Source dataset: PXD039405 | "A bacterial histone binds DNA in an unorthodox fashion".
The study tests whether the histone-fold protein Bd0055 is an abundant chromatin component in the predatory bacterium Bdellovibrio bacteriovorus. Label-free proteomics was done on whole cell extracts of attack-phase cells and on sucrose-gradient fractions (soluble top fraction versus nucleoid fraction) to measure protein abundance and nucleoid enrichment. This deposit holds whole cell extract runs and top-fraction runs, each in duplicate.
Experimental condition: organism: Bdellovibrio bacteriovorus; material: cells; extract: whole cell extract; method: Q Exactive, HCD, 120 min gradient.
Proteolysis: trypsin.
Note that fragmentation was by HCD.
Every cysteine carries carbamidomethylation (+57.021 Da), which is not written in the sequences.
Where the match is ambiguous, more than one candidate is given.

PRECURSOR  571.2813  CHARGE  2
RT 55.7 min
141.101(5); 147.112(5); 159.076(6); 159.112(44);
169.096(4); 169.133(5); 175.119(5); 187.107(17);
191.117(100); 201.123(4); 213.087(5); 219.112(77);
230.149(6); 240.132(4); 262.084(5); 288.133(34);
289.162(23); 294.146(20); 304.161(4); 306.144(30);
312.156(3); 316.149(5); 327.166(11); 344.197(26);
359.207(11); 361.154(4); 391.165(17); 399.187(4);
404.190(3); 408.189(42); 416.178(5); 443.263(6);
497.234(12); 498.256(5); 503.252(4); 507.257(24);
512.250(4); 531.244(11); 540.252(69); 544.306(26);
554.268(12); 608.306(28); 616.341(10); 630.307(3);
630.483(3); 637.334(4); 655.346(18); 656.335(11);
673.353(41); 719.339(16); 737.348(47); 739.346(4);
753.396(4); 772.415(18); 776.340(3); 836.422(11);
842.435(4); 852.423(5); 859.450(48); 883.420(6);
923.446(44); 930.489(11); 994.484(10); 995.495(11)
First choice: FASVETVNM[+15.9949]K, firm, 99%
Mods: oxidation on M9 | Precursor error: -0.4 ppm | Explained intensity: 71% | Backbone bonds with an ion: 9 of 9 | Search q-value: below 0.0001 | Taxon: Bdellovibrio bacteriovorus | Measured neutral mass: 1140.548 Da | Stretches of unproven order: none
Identified fragments:
mz,ion
191.117,a2
219.112,b2
859.450,y8-CH4SO
737.348,y6
159.112,int(SV-CO)
923.446,y8
408.189,y3
673.353,y6-CH4SO
288.133,b3-H2O
306.144,b3
608.306,y5
544.306,y5-CH4SO
507.257,y4
294.146,y2
772.415,y7-CH4SO
187.107,int(SV)
391.165,y3-NH3
719.339,y6-H2O
930.489,y9-CH4SO
836.422,y7
995.495,y9 iso1
994.484,y9
159.076,int(AS)
443.263,y4-CH4SO
230.149,y2-CH4SO
147.112,y1
262.084,int(NM[+15.9949])
316.149,int(SVE)
361.154,int(VNM[+15.9949])
169.096,int(SV-H2O)
201.123,int(TV)